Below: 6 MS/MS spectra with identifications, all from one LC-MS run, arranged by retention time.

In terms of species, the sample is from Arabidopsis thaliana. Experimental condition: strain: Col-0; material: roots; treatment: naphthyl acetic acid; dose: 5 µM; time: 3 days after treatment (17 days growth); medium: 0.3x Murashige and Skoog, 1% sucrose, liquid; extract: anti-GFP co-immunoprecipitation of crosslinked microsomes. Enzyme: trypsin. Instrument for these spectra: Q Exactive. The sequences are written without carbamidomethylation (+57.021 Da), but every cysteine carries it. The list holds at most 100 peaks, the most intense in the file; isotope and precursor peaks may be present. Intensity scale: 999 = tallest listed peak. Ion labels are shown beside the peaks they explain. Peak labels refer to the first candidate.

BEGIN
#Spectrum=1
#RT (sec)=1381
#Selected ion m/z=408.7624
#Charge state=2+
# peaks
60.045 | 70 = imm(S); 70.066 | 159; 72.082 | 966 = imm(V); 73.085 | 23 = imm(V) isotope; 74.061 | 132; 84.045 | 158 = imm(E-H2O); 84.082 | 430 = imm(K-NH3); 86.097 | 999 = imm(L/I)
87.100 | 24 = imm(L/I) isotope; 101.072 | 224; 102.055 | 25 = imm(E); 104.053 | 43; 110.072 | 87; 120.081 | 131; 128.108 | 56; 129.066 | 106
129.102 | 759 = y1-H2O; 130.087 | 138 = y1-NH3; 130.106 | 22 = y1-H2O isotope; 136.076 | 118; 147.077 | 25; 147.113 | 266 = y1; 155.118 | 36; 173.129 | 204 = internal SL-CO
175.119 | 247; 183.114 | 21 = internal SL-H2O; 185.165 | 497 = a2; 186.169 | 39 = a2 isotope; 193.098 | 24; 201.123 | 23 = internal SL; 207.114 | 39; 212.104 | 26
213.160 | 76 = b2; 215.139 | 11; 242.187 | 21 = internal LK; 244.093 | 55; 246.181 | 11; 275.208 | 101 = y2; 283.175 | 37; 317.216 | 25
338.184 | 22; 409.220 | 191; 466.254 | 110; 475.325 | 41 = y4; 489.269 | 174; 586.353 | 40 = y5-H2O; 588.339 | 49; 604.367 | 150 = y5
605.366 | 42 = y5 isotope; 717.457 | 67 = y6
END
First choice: VIESLKK
Chance of being right: 85%
Alternative assignments: VLESIKK 5%; VLESLKK 5%
I/L variants: identical fragment masses.
PTMs: none; Error: -1.7 ppm; Measured neutral mass: 815.510 Da

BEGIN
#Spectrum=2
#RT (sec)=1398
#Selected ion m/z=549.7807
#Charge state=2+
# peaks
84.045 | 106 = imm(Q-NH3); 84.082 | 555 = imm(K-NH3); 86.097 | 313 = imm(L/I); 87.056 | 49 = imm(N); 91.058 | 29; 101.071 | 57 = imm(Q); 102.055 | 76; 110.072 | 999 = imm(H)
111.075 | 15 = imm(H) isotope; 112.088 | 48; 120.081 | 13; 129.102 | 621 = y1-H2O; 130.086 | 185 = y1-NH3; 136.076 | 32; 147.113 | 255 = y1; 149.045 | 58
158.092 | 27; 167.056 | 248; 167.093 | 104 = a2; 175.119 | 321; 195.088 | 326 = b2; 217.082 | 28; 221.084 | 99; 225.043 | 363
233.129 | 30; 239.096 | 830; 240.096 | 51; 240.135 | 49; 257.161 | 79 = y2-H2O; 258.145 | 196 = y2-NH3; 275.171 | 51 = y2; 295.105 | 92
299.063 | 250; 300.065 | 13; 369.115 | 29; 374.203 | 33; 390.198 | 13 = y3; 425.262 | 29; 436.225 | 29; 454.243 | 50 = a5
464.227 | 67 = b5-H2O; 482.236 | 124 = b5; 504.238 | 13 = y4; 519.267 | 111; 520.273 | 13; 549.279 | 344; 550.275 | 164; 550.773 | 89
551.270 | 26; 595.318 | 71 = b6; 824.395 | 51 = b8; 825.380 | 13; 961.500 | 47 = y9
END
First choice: HGSSILNDQK
Chance of being right: 99%
PTMs: none; Error: +0.3 ppm; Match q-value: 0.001; Measured neutral mass: 1097.547 Da

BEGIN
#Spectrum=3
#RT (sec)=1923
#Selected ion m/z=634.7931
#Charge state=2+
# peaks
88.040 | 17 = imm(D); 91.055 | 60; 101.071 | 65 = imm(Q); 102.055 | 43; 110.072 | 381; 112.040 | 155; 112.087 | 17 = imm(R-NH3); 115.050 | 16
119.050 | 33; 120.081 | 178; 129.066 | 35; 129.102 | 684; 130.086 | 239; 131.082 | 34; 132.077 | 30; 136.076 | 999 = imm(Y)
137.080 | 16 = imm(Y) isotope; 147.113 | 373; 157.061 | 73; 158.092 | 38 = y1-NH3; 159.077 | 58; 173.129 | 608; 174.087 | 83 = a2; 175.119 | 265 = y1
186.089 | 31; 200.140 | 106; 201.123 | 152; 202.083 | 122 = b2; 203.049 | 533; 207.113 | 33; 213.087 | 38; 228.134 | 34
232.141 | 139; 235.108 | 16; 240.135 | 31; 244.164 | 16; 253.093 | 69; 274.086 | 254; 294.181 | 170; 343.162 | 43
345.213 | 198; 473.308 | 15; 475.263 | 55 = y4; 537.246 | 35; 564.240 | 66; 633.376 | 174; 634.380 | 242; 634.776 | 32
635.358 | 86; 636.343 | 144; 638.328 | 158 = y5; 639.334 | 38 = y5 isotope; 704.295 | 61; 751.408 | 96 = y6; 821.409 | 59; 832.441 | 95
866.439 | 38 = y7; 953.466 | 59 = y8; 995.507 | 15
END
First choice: NSNSDIYQTAR
Chance of being right: 90%
PTMs: none; Error: -6.0 ppm; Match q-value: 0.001; Measured neutral mass: 1267.572 Da

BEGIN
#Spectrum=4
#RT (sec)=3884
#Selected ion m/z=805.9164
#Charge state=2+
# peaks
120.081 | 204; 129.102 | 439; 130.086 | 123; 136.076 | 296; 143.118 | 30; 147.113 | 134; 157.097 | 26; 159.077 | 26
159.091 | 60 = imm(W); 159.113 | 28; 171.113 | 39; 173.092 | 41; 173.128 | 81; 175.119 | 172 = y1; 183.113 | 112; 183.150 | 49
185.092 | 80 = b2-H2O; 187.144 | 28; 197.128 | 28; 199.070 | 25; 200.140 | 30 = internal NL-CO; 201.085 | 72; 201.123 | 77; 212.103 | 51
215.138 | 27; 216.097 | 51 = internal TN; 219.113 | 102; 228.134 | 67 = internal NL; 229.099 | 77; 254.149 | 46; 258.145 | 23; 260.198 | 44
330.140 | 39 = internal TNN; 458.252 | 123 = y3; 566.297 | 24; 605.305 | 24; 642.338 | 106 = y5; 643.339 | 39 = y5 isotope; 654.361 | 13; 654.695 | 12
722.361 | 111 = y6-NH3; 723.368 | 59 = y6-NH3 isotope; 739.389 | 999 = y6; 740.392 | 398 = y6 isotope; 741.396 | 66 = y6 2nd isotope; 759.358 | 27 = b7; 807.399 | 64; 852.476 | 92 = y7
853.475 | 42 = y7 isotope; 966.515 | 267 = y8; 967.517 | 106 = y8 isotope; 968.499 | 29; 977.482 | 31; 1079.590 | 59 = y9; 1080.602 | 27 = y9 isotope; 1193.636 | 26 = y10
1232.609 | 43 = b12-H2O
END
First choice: TTTNNLNLPPSPWR
Chance of being right: 99%
PTMs: none; Error: -1.9 ppm; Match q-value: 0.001; Measured neutral mass: 1609.818 Da

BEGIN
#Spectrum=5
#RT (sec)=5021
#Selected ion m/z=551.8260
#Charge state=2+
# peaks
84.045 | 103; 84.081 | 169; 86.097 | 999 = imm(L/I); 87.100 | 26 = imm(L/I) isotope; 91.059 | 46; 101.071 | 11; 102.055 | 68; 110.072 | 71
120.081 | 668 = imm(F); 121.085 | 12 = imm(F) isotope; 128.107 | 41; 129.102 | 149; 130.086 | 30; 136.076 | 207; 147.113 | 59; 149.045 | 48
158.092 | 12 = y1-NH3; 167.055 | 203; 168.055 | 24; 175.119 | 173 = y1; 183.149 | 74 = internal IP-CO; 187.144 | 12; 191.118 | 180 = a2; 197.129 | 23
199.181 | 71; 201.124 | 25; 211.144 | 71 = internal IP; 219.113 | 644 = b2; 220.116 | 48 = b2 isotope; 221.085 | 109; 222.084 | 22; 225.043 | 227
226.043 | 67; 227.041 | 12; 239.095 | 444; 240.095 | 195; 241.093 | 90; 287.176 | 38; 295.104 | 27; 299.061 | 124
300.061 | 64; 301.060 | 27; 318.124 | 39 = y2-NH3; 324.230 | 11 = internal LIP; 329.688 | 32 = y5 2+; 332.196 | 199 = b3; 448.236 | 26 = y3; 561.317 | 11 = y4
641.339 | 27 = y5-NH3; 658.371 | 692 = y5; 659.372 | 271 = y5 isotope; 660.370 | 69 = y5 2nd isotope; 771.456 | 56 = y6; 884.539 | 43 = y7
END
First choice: FALIPILCR
Chance of being right: 99%
PTMs: only the fixed ones; Error: +0.5 ppm; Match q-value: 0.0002; Measured neutral mass: 1101.637 Da

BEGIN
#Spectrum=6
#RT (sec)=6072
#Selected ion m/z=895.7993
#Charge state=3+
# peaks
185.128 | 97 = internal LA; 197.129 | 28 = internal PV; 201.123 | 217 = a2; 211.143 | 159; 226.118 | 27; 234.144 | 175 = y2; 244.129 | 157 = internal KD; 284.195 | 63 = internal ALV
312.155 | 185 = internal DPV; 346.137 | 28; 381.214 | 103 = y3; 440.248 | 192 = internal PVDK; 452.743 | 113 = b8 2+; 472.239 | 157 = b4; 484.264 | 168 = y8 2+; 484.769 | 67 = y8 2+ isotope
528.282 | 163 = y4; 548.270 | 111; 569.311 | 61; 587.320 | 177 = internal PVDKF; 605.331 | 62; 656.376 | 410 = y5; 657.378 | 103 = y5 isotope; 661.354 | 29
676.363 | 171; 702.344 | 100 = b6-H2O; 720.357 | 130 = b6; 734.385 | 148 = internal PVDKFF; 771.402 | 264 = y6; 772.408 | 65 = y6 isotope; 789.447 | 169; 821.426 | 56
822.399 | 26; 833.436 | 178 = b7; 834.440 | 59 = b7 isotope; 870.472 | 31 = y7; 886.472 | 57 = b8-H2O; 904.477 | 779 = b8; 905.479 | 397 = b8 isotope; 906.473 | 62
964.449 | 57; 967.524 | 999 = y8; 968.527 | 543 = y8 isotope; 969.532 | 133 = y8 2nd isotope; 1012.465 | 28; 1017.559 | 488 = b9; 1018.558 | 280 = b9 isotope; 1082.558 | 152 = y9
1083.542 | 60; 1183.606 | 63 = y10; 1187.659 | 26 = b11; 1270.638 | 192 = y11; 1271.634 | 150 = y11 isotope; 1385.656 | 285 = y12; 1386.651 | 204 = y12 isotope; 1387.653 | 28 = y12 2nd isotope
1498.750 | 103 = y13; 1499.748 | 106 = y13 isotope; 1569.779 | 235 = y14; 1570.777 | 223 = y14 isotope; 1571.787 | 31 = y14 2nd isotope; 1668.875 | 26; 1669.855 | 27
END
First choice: DLKDTFLALVALDSTDPVDKFFSK
Chance of being right: 90%
PTMs: none; Error: -7.0 ppm; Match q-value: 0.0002; Measured neutral mass: 2684.376 Da